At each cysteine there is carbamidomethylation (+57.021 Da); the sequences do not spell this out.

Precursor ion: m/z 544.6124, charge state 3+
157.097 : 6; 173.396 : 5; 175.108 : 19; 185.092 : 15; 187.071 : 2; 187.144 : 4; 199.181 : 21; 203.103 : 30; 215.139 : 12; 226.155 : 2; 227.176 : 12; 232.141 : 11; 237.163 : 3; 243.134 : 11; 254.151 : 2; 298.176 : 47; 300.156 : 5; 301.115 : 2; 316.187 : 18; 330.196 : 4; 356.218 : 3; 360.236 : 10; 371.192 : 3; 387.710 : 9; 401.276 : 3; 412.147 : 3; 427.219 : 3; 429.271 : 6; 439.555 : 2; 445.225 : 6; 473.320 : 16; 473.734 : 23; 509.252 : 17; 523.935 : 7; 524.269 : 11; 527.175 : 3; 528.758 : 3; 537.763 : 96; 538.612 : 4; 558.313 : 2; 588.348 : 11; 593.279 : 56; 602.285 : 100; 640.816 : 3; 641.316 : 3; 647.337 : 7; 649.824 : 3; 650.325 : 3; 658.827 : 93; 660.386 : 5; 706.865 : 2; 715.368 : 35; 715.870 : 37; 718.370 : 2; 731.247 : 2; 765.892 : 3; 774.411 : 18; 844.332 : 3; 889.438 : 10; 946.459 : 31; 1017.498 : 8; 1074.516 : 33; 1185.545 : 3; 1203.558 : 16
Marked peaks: 175.108 [a2] | 185.092 [b2-H2O] | 187.071 [int(EG)] | 187.144 [int(TI-CO)] | 199.181 [int(II-CO)] | 203.103 [b2] | 215.139 [int(TI)] | 227.176 [int(II)] | 232.141 [y2] | 237.163 [y4²⁺] | 243.134 [int(IE)] | 298.176 [b3-H2O] | 300.156 [int(IEG)] | 301.115 [int(GAGD)] | 316.187 [b3] | 330.196 [y6²⁺] | 356.218 [int(IIE)] | 360.236 [y3] | 371.192 [int(IEGA)] | 387.710 [y7²⁺] | 401.276 [a4] | 429.271 [b4] | 439.555 [y13³⁺] | 445.225 [y8²⁺] | 473.320 [y4] | 473.734 [y9²⁺] | 509.252 [y10²⁺] | 528.758 [y11-H2O²⁺] | 537.763 [y11²⁺] | 538.612 [precursor-H2O³⁺] | 558.313 [b5] | 588.348 [y5] | 593.279 [y12-H2O²⁺] | 602.285 [y12²⁺] | 649.824 [y13-H2O²⁺] | 650.325 [y13-H2O²⁺ M+1] | 658.827 [y13²⁺] | 715.368 [y14²⁺] | 715.870 [y14²⁺ M+1] | 765.892 [y15²⁺] | 774.411 [y7] | 889.438 [y8] | 946.459 [y9] | 1017.498 [y10] | 1074.516 [y11] | 1185.545 [y12-H2O] | 1203.558 [y12]
Proposed peptide: TTIIEGAGDDADIKGR
Confidence: confident, 99%
Mods: none | Formula: C67H114N20O27 | Theoretical neutral mass: 1630.8162 Da | Mass error: -0.5 ppm | Share of listed intensity explained: 93% | Cleavages seen: 14 of 15 | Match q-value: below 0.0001 | Protein match: Chaperonin GroEL (groL2, A0A0D8FWT3) | Position in protein: 328-343 | Organism: Ferrimicrobium acidiphilum | Observed mass: 1630.815 Da | Termini: one end was not made by the enzyme

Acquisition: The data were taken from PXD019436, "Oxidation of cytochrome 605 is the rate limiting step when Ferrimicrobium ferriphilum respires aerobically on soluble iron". The sample was obtained from Ferrimicrobium acidiphilum DSM 19497. Sample conditions: run type: fraction series; strain: DSM 19497; material: cells; fraction: basic reverse phase fraction 03. Digestion was done with trypsin. MS2 spectra: HCD, acquired on Orbitrap Fusion.